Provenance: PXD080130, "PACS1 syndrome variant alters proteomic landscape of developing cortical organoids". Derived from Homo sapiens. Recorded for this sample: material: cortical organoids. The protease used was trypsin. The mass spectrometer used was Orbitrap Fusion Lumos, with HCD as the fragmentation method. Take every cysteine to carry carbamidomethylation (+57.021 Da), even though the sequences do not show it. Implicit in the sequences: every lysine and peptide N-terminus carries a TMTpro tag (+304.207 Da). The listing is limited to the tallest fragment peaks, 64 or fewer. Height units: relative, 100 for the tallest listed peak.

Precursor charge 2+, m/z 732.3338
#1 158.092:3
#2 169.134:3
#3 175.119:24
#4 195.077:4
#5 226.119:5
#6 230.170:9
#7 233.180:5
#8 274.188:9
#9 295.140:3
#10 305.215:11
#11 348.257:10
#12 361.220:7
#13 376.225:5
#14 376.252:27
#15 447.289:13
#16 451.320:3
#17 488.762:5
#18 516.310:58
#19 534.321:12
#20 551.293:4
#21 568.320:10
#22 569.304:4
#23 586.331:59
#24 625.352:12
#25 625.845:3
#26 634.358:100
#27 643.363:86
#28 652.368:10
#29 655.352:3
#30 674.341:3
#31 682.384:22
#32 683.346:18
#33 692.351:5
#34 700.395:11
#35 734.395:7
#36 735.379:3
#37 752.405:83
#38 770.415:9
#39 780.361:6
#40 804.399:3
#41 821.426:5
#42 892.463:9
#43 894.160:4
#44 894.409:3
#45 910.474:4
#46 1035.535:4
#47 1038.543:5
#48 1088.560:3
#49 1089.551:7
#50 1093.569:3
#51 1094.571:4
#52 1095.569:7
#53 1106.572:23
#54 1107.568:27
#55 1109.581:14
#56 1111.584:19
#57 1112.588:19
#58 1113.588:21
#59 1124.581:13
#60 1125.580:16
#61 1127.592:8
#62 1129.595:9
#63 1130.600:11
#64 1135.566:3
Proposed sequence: AAS[Phospho]PS[Phospho]PQSVR [0.99]
Modified residues: phosphorylation on S3 and phosphorylation on S5 | Calculated mass: 1462.6543 Da | From protein: Serine/arginine repetitive matrix protein 1 (SRRM1, Q8IYB3) | Protein positions: 736-745 | Observed mass: 1462.653 Da
Marked peaks:
| m/z | ion |
|---|---|
| 752.405 | y7-H3PO4 |
| 586.331 | y5 |
| 516.310 | b3-H3PO4 |
| 376.252 | b1 |
| 175.119 | y1 |
| 683.346 | p-H3PO4^2+ |
| 447.289 | b2 |
| 305.215 | tag ion |
| 348.257 | a1 |
| 568.320 | y5-H2O |
| 274.188 | y2 |
| 361.220 | y3 |
| 780.361 | b5-H3PO4 |
| 569.304 | y5-NH3 |
| 158.092 | y1-NH3 |
| 655.352 | y6-H3PO4 |